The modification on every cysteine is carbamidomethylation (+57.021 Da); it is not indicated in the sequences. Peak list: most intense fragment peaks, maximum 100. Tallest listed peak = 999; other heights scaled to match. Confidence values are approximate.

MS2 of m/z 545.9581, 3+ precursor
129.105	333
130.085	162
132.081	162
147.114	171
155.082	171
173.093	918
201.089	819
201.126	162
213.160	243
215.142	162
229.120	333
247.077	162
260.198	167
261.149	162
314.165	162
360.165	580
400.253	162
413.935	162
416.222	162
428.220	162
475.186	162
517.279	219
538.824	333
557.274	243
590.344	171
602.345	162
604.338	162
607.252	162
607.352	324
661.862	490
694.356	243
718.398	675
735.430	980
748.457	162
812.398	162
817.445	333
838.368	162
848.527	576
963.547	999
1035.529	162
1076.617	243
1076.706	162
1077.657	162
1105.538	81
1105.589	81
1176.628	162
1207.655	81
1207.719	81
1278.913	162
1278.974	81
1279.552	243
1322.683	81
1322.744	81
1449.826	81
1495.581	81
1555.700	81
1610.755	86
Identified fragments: y1-NH3 (130.085) | y1 (147.114) | a2 (173.093) | b2 (201.089) | internal ID (229.120) | internal DM (247.077) | y2 (260.198) | b3 (314.165) | internal DMLD (475.186) | y9++ (538.824) | y10++ (604.338) | y5 (607.352) | y11++ (661.862) | y12++ (718.398) | y6 (735.430) | y7 (848.527) | y8 (963.547) | y9 (1076.617) | y10 (1207.655) | y11 (1322.683)
Candidates:
1) AEIDMLDIKAEFLK - 0.99
Modifications: none
Calculated monoisotopic mass: 1634.8589 Da
Explained intensity: 55%
Bond coverage: 10 of 13
Precursor neutral mass: 1634.852 Da
Order taken from the database: A1-E2, A10-F12

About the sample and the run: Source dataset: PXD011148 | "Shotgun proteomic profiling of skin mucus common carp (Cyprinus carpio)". Material from Cyprinus carpio was analysed. Mucus solubilized in urea/thiourea/CHAPS lysis buffer, sonicated; 1D SDS-PAGE, silver staining, in-gel trypsin digestion; nano-LC on a 25 cm PepMap C18 column, TripleTOF 5600+ with IDA library runs and SWATH quantification. Sample conditions: material: skin mucus; treatment: Ichthyophthirius multifiliis exposure by cohabitation; time: 1 day post-exposure; group: exposed 1 day. Digest: trypsin. The experiment used TripleTOF 5600 as its mass spectrometer.